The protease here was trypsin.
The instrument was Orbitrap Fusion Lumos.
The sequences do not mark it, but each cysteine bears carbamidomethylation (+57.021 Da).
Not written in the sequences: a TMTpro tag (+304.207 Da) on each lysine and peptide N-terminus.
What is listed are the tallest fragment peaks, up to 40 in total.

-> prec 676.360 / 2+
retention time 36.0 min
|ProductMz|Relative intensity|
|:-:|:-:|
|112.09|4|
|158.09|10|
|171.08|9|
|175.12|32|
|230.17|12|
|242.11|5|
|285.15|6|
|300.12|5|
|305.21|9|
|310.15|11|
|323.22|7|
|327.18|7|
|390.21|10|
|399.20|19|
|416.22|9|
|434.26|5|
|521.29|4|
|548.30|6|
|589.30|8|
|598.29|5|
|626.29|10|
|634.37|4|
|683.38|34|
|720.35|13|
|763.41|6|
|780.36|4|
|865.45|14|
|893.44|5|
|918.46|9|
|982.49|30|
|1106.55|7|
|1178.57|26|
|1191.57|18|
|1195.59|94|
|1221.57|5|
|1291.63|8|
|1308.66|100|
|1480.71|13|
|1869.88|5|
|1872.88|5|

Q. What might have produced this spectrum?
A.
- ESLEQAQSR: 0.99

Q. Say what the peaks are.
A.
175.12  y1
390.21  y3
589.30  y5
918.46  y8
434.26  b1
521.29  b2
634.37  b3
763.41  b4
158.09  y1-17
112.09  imm(R-17)
305.21  cleaved tag

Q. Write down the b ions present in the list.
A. b1, b2, b3 and b4.

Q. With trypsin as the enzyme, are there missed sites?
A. None present.